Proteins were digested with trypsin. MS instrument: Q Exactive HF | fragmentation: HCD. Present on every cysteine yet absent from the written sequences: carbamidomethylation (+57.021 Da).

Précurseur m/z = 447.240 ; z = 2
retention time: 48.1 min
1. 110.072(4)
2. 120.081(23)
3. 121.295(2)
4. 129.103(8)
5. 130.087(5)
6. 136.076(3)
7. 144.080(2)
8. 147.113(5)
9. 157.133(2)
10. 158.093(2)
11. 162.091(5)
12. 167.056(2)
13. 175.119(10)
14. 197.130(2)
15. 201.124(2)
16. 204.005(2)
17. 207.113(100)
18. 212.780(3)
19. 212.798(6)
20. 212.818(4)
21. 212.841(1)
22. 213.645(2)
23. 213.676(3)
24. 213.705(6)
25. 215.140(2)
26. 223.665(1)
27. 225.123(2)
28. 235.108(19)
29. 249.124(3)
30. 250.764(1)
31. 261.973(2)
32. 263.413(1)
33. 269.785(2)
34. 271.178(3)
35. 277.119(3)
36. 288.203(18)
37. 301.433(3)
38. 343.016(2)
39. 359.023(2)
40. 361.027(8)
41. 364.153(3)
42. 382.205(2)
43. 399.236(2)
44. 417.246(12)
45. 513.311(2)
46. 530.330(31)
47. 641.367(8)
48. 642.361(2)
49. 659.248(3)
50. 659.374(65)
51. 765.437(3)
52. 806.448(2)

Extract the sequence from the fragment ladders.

The precursor at m/z 447.240 with charge 2+ has a neutral mass of 892.465 Da.

y series, C-terminal end first, starting from the mass of water plus a proton (19.018):
y1 175.119: +156.101 = R
y2 288.203: +113.084 = L/I
y3 417.246: +129.043 = E
y4 530.330: +113.084 = L/I
y5 659.374: +129.044 = E
y6 806.448: +147.074 = F
From the final y ion to the whole peptide (MH+): 87.02 = S

b series (read from the N-terminus; start 1.007, a proton):
b2 235.108: +234.101 = tentatively A + Y, or F + S, or H + P, order unknown
b3 364.153: +129.045 = E

The matching peptide is SFEIEIR; 892.465 Da is its calculated mass. Note that the steps do not separate L from I.

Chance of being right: 99%
Annotation: y1 +R 175.119, y2 +I 288.203, y3 +E 417.246, y4 +I 530.330, y5 +E 659.374, y6 +F 806.448, b2 +SF 235.108, b3 +E 364.153, y1-NH3 158.093, y2-NH3 271.178, y3-H2O 399.236, y5-H2O 641.367, a2 207.113, internal FE-CO 249.124, internal FE 277.119, Imm-F 120.081